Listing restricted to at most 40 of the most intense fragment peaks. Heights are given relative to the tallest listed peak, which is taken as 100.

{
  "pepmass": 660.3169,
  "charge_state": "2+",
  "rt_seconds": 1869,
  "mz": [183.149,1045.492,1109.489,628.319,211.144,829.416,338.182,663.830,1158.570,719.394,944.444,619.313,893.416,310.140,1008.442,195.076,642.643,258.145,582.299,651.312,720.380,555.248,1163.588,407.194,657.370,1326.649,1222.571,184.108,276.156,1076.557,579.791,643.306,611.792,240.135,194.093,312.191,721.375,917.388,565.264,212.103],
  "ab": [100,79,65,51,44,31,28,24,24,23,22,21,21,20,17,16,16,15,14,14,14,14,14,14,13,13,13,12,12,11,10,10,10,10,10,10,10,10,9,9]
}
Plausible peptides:
1. PLTDGDRPM(ox)SSK - 0.90
2. PLTDGDRP(ox)MSSK - 0.10
Elemental formula: C53H90N16O21S
Monoisotopic mass: 1318.6187 Da
Explained intensity: 63%
Bonds covered: 5 of 11
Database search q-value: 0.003
Protein match: Porin domain-containing protein (CT0893, Q8KE01)
Position in protein: 322-333
Protein's organism: Chlorobaculum tepidum
Measured neutral mass: 1318.619 Da
Specificity: one end was not made by the enzyme
Annotation, taking the likeliest candidate:
ion	m/z
a2	183.149
y10-CH4SO	1045.492
y10	1109.489
parent-CH4SO++	628.319
b2	211.144
y8-CH4SO	829.416
y11-CH4SO	1158.570
y9-CH4SO	944.444
y8	893.416
y9	1008.442
parent-H2O++	651.312
y10++	555.248
y6-CH4SO	657.370
y11	1222.571
y11-CH4SO++	579.791
y11++	611.792
b3	312.191
y5	565.264

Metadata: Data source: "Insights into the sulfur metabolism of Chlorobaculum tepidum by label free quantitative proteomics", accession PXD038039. The analysed material came from Chlorobaculum tepidum TLS. Proteolytic enzyme: trypsin. Fragmented using HCD.